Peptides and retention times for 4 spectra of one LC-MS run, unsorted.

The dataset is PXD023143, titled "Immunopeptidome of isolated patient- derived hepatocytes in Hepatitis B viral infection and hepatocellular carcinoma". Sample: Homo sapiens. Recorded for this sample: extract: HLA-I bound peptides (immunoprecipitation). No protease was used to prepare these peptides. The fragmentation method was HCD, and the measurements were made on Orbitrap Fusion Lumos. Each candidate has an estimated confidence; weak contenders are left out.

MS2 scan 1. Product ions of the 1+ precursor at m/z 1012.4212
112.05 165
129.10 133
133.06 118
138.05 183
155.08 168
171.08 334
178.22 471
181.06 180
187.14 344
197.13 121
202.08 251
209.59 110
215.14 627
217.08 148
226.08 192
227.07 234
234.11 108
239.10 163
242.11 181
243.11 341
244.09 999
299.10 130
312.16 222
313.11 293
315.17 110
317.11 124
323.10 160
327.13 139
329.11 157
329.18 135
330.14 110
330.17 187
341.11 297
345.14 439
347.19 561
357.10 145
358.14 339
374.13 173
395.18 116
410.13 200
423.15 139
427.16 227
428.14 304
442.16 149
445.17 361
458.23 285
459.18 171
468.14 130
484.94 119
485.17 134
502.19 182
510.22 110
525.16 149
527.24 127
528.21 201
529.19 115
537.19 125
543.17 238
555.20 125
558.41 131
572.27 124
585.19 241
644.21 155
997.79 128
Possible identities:
* ITDQNSDGY 0.98
Matched peaks:
112.05 165 ?
129.10 133 ?
133.06 118 ?
138.05 183 ?
155.08 168 ?
171.08 334 ?
178.22 471 ?
181.06 180 ?
187.14 344 a2
197.13 121 ?
202.08 251 ?
209.59 110 ?
215.14 627 b2
217.08 148 ?
226.08 192 ?
227.07 234 ?
234.11 108 ?
239.10 163 y2
242.11 181 ?
243.11 341 ?
244.09 999 ?
299.10 130 ?
312.16 222 ?
313.11 293 ?
315.17 110 ?
317.11 124 ?
323.10 160 ?
327.13 139 ?
329.11 157 ?
329.18 135 ?
330.14 110 ?
330.17 187 b3
341.11 297 ?
345.14 439 ?
347.19 561 ?
357.10 145 ?
358.14 339 ?
374.13 173 ?
395.18 116 ?
410.13 200 ?
423.15 139 y4-H2O
427.16 227 ?
428.14 304 ?
442.16 149 ?
445.17 361 ?
458.23 285 b4
459.18 171 ?
468.14 130 ?
484.94 119 ?
485.17 134 ?
502.19 182 ?
510.22 110 ?
525.16 149 ?
527.24 127 ?
528.21 201 ?
529.19 115 ?
537.19 125 y5-H2O
543.17 238 ?
555.20 125 y5
558.41 131 ?
572.27 124 b5
585.19 241 ?
644.21 155 ?
997.79 128 ?
RT: 32.3 min

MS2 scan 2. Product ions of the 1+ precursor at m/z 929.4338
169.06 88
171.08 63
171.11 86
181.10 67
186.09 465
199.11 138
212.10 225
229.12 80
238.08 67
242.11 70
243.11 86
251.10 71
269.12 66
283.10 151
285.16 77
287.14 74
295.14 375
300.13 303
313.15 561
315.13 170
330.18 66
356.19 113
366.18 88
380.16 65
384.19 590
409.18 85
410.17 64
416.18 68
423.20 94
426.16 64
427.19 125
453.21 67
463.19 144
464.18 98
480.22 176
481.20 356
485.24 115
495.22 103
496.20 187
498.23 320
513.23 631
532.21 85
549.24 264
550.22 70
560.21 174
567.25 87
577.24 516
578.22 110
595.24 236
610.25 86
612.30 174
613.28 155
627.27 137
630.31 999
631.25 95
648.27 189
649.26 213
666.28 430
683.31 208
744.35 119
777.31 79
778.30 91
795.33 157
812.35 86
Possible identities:
* GQNPTNAEV 0.99
Matched peaks:
169.06 88 ?
171.08 63 ?
171.11 86 ?
181.10 67 ?
186.09 465 b2
199.11 138 ?
212.10 225 ?
229.12 80 y2-H2O
238.08 67 ?
242.11 70 ?
243.11 86 ?
251.10 71 ?
269.12 66 internal TNA-H2O
283.10 151 ?
285.16 77 ?
287.14 74 internal TNA
295.14 375 internal NPT-H2O
300.13 303 b3
313.15 561 internal NPT
315.13 170 internal NAE
330.18 66 ?
356.19 113 ?
366.18 88 ?
380.16 65 b4-NH3
384.19 590 internal PTNA
409.18 85 ?
410.17 64 ?
416.18 68 internal TNAE
423.20 94 ?
426.16 64 ?
427.19 125 internal NPTN
453.21 67 ?
463.19 144 ?
464.18 98 ?
480.22 176 b5-H2O
481.20 356 b5-NH3
485.24 115 ?
495.22 103 ?
496.20 187 ?
498.23 320 b5
513.23 631 internal PTNAE
532.21 85 ?
549.24 264 ?
550.22 70 ?
560.21 174 ?
567.25 87 ?
577.24 516 ?
578.22 110 ?
595.24 236 b6-NH3
610.25 86 ?
612.30 174 y6-H2O
613.28 155 y6-NH3
627.27 137 ?
630.31 999 y6
631.25 95 ?
648.27 189 ?
649.26 213 ?
666.28 430 b7-NH3
683.31 208 b7
744.35 119 y7
777.31 79 ?
778.30 91 ?
795.33 157 b8-NH3
812.35 86 b8
RT: 32.5 min

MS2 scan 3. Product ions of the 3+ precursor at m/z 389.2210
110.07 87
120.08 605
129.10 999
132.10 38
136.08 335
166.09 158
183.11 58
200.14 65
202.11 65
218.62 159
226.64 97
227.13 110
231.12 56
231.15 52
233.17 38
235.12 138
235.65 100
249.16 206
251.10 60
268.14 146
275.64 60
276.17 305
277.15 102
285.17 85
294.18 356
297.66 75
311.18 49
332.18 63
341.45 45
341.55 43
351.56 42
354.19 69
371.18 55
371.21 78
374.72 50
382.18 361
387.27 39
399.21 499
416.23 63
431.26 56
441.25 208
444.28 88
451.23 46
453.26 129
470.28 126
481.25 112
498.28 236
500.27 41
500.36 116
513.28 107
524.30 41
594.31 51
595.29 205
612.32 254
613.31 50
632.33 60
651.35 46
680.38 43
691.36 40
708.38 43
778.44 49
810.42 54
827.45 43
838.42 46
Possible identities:
* QRNVNIFKF 0.99
Matched peaks:
110.07 87 ?
120.08 605 Imm-F
129.10 999 ?
132.10 38 ?
136.08 335 ?
166.09 158 y1
183.11 58 ?
200.14 65 ?
202.11 65 ?
218.62 159 ?
226.64 97 ?
227.13 110 ?
231.12 56 ?
231.15 52 ?
233.17 38 ?
235.12 138 ?
235.65 100 ?
249.16 206 ?
251.10 60 ?
268.14 146 b2-NH3
275.64 60 ?
276.17 305 y2-H2O
277.15 102 y2-NH3
285.17 85 b2
294.18 356 y2
297.66 75 b5-H2O++
311.18 49 ?
332.18 63 ?
341.45 45 ?
341.55 43 ?
351.56 42 ?
354.19 69 ?
371.18 55 ?
371.21 78 a3
374.72 50 ?
382.18 361 b3-NH3
387.27 39 ?
399.21 499 b3
416.23 63 ?
431.26 56 ?
441.25 208 y3
444.28 88 ?
451.23 46 ?
453.26 129 ?
470.28 126 a4
481.25 112 b4-NH3
498.28 236 b4
500.27 41 ?
500.36 116 ?
513.28 107 ?
524.30 41 ?
594.31 51 b5-H2O
595.29 205 b5-NH3
612.32 254 b5
613.31 50 ?
632.33 60 ?
651.35 46 y5-NH3
680.38 43 ?
691.36 40 ?
708.38 43 b6-NH3
778.44 49 ?
810.42 54 ?
827.45 43 ?
838.42 46 ?
RT: 60.9 min

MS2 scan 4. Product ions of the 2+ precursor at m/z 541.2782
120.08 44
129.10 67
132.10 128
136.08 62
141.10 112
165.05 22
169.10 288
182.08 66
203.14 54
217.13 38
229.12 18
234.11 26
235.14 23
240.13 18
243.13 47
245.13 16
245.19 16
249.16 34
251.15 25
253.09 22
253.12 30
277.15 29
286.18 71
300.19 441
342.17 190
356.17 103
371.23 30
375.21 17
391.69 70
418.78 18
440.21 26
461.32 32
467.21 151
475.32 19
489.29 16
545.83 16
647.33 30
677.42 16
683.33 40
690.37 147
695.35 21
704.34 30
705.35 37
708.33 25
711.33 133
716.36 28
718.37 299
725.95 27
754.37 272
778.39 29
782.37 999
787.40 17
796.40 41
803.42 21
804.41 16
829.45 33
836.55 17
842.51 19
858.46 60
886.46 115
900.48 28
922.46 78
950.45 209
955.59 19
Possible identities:
* RYM(+15.99)PFAPAI 0.99
Matched peaks:
120.08 44 Imm-F
129.10 67 ?
132.10 128 y1
136.08 62 Imm-Y
141.10 112 internal AP-CO
165.05 22 ?
169.10 288 internal AP
182.08 66 ?
203.14 54 y2
217.13 38 internal PF-CO
229.12 18 ?
234.11 26 ?
235.14 23 ?
240.13 18 internal APA
243.13 47 ?
245.13 16 internal PF
245.19 16 ?
249.16 34 ?
251.15 25 ?
253.09 22 ?
253.12 30 ?
277.15 29 ?
286.18 71 ?
300.19 441 y3
342.17 190 ?
356.17 103 b5++
371.23 30 y4
375.21 17 ?
391.69 70 b6++
418.78 18 ?
440.21 26 b7++
461.32 32 ?
467.21 151 b3
475.32 19 ?
489.29 16 ?
545.83 16 ?
647.33 30 b5-CH4SO
677.42 16 ?
683.33 40 a5
690.37 147 ?
695.35 21 ?
704.34 30 ?
705.35 37 ?
708.33 25 ?
711.33 133 b5
716.36 28 ?
718.37 299 b6-CH4SO
725.95 27 ?
754.37 272 a6
778.39 29 ?
782.37 999 b6
787.40 17 ?
796.40 41 ?
803.42 21 ?
804.41 16 ?
829.45 33 ?
836.55 17 ?
842.51 19 ?
858.46 60 ?
886.46 115 b8-CH4SO
900.48 28 ?
922.46 78 a8
950.45 209 b8
955.59 19 ?
RT: 63.0 min